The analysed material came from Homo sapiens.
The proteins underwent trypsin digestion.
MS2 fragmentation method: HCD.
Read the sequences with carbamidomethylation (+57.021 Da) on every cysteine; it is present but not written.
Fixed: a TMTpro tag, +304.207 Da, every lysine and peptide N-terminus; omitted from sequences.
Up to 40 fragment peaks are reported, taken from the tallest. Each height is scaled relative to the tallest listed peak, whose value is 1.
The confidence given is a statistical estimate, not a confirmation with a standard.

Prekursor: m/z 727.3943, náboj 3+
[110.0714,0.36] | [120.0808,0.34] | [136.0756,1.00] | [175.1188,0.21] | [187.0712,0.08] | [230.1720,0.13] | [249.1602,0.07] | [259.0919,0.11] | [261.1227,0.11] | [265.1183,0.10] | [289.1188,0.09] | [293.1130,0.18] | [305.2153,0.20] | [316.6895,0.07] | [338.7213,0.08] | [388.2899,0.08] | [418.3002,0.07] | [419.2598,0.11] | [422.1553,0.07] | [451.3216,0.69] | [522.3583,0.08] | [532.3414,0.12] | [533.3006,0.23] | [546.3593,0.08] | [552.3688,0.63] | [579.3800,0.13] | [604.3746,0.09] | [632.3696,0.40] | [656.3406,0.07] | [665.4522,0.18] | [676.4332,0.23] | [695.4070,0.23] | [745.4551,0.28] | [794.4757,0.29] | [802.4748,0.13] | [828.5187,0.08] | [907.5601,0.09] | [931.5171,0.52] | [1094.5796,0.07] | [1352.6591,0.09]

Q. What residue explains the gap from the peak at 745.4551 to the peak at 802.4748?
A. The distance between the peaks is 57.0197, which fits the residue mass of glycine (G), 57.0215.

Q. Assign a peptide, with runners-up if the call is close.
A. NNVLGEYEEYITK (firm)

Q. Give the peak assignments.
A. 136.0756 Y immonium, 187.0712 int(GE), 259.0919 int(EE), 265.1183 int(EY-CO), 293.1130 int(EY), 305.2153 intact tag, 419.2598 b1+, 422.1553 int(EYE), 451.3216 y1+, 533.3006 b2+, 552.3688 y2+, 604.3746 a3+, 632.3696 b3+, 665.4522 y3+, 745.4551 b4+, 802.4748 b5+, 828.5187 y4+, 931.5171 b6+, 1094.5796 b7+, 1352.6591 b9+

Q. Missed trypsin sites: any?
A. Zero.

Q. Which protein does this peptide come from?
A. Ornithine aminotransferase, mitochondrial (OAT, P04181), residues 117 to 129.

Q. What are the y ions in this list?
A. y1, y2, y3 and y4.

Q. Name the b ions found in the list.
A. b1, b2, b3, b4, b5, b6, b7 and b9.